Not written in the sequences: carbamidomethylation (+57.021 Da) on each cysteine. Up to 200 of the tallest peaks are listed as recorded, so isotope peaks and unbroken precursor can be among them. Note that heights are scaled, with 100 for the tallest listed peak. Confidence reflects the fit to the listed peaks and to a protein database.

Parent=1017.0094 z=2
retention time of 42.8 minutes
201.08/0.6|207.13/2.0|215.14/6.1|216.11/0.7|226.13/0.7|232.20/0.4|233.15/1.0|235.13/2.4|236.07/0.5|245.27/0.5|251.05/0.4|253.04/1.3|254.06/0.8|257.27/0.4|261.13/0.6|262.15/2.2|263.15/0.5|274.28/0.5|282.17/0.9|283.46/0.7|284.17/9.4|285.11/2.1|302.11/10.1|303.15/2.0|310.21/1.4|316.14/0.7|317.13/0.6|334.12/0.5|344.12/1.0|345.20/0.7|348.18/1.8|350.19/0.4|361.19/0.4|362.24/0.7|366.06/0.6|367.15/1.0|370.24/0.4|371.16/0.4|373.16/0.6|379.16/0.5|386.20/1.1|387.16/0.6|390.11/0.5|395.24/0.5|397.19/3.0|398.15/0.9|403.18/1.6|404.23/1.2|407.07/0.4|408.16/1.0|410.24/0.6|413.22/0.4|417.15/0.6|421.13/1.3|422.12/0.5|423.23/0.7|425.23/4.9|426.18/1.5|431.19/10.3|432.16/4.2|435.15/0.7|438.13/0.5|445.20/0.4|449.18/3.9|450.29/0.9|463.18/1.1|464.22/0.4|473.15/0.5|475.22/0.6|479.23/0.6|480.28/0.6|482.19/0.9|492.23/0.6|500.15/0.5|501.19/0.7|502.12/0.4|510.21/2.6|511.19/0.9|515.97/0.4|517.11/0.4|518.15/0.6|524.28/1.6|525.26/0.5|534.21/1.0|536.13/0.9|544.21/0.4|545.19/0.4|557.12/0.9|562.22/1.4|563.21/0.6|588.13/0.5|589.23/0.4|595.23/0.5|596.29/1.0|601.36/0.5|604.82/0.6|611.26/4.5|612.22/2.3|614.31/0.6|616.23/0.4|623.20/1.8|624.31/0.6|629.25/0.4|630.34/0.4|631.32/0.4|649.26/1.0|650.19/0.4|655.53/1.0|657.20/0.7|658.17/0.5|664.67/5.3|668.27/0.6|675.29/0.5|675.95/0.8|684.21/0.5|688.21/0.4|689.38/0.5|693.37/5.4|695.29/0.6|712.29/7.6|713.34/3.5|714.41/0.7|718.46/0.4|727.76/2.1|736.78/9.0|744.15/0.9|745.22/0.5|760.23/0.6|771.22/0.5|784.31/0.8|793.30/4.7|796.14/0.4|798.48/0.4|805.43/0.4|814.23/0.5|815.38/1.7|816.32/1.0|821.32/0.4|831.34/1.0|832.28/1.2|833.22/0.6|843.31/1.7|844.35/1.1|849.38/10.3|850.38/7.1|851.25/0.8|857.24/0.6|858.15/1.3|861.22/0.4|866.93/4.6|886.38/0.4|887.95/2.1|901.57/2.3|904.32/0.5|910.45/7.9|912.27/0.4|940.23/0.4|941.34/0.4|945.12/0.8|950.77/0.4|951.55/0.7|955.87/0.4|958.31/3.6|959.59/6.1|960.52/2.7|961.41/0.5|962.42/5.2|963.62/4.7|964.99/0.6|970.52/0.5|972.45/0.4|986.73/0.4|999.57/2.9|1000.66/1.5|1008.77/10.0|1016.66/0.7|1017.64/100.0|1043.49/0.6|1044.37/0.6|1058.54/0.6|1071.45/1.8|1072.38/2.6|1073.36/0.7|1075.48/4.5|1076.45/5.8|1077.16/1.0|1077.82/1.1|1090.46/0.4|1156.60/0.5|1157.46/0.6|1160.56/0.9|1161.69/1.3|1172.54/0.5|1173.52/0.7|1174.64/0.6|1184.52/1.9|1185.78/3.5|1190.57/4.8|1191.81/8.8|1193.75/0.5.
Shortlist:
1) DVSFISGHDLLHTSVYSR - 99%
Monoisotopic mass: 2032.0014 Da | Error: +1.4 ppm | Backbone bonds with an ion: 15 of 17 | Residues whose order the peaks leave open: G7-H8, S17-R18
Explained peaks: 215.14 b2 | 262.15 y2 | 284.17 b3-H2O | 302.11 b3 | 408.16 y3-NH3 | 421.13 a4 | 425.23 y3 | 426.18 y3 iso1 | 431.19 b4-H2O | 449.18 b4 | 450.29 b4 iso1 | 524.28 y4 | 525.26 y4 iso1 | 534.21 a5 | 544.21 b5-H2O | 562.22 b5 | 563.21 b5 iso1 | 611.26 y5 | 612.22 y5 iso1 | 649.26 b6 | 650.19 b6 iso1 | 695.29 y6-NH3 | 712.29 y6 | 713.34 y6 iso1 | 736.78 y13++ | 815.38 a8 | 831.34 y7-H2O | 843.31 b8 | 844.35 b8 iso1 | 849.38 y7 | 850.38 y7 iso1 | 866.93 y15++ | 910.45 y16++ | 958.31 b9 | 959.59 y17++ | 962.42 y8 | 1058.54 y9-NH3 | 1071.45 b10 | 1075.48 y9 | 1172.54 y10-H2O | 1173.52 y10-NH3 | 1174.64 y10-NH3 iso1 | 1184.52 b11 | 1190.57 y10

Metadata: The sample was taken from Bacillus subtilis subsp. subtilis NCIB 3610 = ATCC 6051 = DSM 10. Conditions of this sample: strain: NCIB 3610; material: pellicle biofilm cells; time: 28 h. enzyme=trypsin. Fragmentation by HCD. Expect fragment mass errors of up to 0.5 m/z.